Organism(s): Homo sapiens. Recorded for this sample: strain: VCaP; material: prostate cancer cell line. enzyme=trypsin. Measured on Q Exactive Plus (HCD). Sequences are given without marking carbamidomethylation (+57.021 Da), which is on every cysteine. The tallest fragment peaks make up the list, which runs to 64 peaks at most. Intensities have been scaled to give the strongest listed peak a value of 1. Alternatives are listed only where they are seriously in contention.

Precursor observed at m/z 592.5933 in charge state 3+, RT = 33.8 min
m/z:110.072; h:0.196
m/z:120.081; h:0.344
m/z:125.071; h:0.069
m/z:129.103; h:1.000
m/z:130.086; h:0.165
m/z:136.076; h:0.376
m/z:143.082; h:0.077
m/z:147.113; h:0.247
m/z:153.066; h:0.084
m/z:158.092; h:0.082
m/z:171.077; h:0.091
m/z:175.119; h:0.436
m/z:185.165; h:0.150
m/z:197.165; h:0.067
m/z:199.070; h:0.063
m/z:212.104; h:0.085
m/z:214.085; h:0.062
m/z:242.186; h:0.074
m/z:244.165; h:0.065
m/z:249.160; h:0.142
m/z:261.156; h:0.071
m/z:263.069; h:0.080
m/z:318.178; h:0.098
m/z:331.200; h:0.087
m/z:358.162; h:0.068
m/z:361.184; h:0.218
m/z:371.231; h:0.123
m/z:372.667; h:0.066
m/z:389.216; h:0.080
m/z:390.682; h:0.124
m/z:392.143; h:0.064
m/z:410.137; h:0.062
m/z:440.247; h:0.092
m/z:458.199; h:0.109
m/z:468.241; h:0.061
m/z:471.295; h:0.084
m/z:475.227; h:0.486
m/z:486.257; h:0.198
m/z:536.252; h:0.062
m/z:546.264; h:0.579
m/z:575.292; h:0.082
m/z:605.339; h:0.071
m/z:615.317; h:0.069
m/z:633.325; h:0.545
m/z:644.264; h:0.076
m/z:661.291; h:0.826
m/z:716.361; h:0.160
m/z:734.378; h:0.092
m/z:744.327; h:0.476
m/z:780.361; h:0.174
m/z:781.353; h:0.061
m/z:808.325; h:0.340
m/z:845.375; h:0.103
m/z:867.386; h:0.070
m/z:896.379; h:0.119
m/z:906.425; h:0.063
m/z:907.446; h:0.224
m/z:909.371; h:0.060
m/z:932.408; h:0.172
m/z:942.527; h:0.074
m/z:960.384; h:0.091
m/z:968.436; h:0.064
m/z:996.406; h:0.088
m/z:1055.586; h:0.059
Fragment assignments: y1 = 175.119; y3 = 361.184; y4 = 475.227; y5 = 546.264; y6 = 661.291; y7 = 808.325; y8 = 909.371; y9 = 996.406; b2 = 242.186; b3 = 371.231; b4 = 486.257; b5 = 633.325; b6 = 780.361; b6++ = 390.682; b7 = 867.386; b8 = 968.436; y1-NH3 = 158.092; y4-NH3 = 458.199; y6-NH3 = 644.264; y7-CH4SO = 744.327; y8-CH4SO = 845.375; y9-CH4SO = 932.408; b4-H2O = 468.241; b5-H2O = 615.317; b6-CH4SO = 716.361; internal-M[Oxidation]D = 263.069; internal-LED = 358.162; internal-EDF = 392.143; internal-DFM[Oxidation] = 410.137; F immonium = 120.081
Shortlist: {"KLEDFM[Oxidation]STM[Oxidation]DANGER": "99%"}
Modifications: oxidation on M6 and oxidation on M9 | Protein: Spectrin beta chain, non-erythrocytic 2 (SPTBN2, O15020) | Location: 1213-1227